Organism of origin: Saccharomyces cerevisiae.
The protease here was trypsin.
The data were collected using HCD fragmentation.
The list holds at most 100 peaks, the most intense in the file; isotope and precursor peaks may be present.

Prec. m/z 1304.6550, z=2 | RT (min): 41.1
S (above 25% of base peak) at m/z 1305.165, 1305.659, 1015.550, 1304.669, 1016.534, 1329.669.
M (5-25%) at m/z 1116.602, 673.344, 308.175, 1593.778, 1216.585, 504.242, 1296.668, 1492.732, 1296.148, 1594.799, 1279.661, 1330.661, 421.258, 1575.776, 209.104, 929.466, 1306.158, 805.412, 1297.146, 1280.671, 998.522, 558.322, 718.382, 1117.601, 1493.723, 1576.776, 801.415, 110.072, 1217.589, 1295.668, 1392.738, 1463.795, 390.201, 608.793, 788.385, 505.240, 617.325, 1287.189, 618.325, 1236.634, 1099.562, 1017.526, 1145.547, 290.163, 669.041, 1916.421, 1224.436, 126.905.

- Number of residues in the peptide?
  The peptide has 23 residues.

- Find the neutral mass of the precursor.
  Computed: 2607.295 Da. Method: (m/z − 1.00728) × 2.

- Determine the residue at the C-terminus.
  It is lysine (K).

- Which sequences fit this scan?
  HAVLHDQQSEAIYTPLSTLNNEK
Assignment confidence: firm

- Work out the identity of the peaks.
  110.072 = Imm-H | 209.104 = b2 | 290.163 = b3-18 | 308.175 = b3 | 390.201 = y3 | 421.258 = b4 | 504.242 = y4 | 558.322 = b5 | 608.793 = b11^2 | 617.325 = y5 | 673.344 = b6 | 718.382 = y6 | 788.385 = y7-17 | 801.415 = b7 | 805.412 = y7 | 929.466 = b8 | 998.522 = y9-17 | 1015.550 = y9 | 1099.562 = y10-17 | 1116.602 = y10 | 1117.601 = y10 M+1 | 1145.547 = b10 | 1216.585 = b11 | 1217.589 = b11 M+1 | 1279.661 = y11 | 1280.671 = y11 M+1 | 1295.668 = precursor-18^2 | 1296.148 = precursor-17^2 | 1304.669 = precursor^2 | 1305.165 = precursor^2 M+1 | 1305.659 = precursor^2 M+2 | 1306.158 = precursor^2 M+3 | 1329.669 = b12 | 1330.661 = b12 M+1 | 1392.738 = y12 | 1463.795 = y13 | 1492.732 = b13 | 1493.723 = b13 M+1 | 1575.776 = b14-18 | 1576.776 = b14-18 M+1 | 1593.778 = b14

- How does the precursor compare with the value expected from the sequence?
  From the calculated m/z, 1304.6537, an error of +1.0 ppm follows.

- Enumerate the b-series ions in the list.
  b2, b3, b4, b5, b6, b7, b8, b10, b11, b12, b13 and b14.